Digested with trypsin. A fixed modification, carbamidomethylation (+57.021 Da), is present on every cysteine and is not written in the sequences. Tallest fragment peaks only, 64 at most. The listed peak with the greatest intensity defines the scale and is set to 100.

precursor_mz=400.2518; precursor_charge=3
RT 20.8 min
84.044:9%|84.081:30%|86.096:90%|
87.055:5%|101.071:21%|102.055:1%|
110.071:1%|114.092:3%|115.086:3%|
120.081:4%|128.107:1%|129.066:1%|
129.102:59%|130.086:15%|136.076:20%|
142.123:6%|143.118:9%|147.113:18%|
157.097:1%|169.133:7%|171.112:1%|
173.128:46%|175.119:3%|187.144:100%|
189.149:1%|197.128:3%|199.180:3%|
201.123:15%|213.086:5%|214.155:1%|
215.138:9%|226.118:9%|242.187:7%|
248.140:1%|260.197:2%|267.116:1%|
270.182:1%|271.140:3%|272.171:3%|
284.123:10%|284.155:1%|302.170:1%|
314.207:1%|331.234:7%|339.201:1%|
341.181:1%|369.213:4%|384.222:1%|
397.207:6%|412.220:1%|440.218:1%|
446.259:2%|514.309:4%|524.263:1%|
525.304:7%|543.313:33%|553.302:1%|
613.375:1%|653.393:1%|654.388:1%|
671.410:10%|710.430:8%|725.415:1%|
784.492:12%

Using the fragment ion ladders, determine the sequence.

Precursor m/z = 400.2518, charge = 3+, neutral mass = 1197.734 Da.

y ions in order from the C-terminus, measured from water plus a proton (19.018):
y1 147.113: +128.095 = K
y2 260.197: +113.084 = L/I
y3 331.234: +71.037 = A
y4 446.259: +115.025 = D
y5 543.313: +97.054 = P
y6 671.410: +128.097 = K
y7 784.492: +113.082 = L/I
What is left from the last y ion to MH+: 414.25 = a stretch of undetermined residues

Reading the b ions from the N-terminus, with a proton (1.007) as the start:
b2 215.138: +214.131 = a gap (could be L/I + T, in either order)
b3 302.170: +87.032 = S

The complement of y 784.492 lies 113.09 from b 302.170: L/I

These steps get as far as [214.131 Da]SLLKPDALK, leaving the gaps open. Any L could be I.

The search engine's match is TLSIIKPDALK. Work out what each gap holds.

TL accounts for the 214.131 gap (calc. 214.132).
The peptide's calculated mass is 1197.733 Da.

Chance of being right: 99%
Fragment assignments:
  187.144 a2
  86.096 L/I immonium
  129.102 y1-H2O
  173.128 internal LS-CO
  543.313 y5
  84.081 K-NH3 immonium
  147.113 y1
  130.086 y1-NH3
  201.123 internal LS
  784.492 y7
  284.123 internal PDA
  671.410 y6
  215.138 b2
  331.234 y3
  242.187 y2-H2O
  525.304 y5-H2O
  397.207 internal PDAL
  213.086 internal PD
  197.128 b2-H2O
  446.259 y4
  260.197 y2
  314.207 y3-NH3
  653.393 y6-H2O
  412.220 internal KPDA
  341.181 internal KPD
  302.170 b3